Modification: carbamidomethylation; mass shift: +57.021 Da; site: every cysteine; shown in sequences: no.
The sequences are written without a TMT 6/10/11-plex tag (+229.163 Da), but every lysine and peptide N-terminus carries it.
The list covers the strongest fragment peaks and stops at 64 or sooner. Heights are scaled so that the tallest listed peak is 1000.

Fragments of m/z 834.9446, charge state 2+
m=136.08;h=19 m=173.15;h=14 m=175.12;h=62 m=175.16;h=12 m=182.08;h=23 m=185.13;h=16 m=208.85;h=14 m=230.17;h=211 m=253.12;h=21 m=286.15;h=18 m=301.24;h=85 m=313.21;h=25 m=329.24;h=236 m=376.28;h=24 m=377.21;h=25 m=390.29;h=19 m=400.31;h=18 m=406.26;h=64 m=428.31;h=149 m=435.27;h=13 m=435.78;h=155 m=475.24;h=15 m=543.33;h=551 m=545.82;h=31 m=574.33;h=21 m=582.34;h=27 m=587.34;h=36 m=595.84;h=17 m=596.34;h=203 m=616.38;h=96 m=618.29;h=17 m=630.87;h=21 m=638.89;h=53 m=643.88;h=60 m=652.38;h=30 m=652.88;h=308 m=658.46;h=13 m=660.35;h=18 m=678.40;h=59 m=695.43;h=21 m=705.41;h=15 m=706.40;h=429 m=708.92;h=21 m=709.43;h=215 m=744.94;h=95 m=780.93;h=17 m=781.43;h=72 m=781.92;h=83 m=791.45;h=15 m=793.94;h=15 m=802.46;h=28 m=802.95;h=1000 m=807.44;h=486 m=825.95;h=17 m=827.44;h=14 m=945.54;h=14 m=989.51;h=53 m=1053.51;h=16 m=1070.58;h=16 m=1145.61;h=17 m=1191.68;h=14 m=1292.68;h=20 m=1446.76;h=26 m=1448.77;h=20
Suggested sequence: M(ox)FAETLDVTLQR (65%); none of these (35%)
Neutral mass: 1667.875 Da
Annotation:
802.95  precursor-CH4SO++
230.17  cleaved tag
616.38  y5+
175.12  y1+
989.51  b7-CH4SO+
377.21  b1+
1292.68  y11+
660.35  b4-CH4SO+
286.15  y2-NH3+
1145.61  y10+
1053.51  b7+
945.54  y8+

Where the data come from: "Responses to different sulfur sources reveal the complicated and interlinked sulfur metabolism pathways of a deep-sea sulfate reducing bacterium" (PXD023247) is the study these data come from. The biological source of the sample is Oceanidesulfovibrio marinus. Proteolysis: trypsin. The peptide ions were fragmented by HCD; the mass spectrometer was Q Exactive Plus.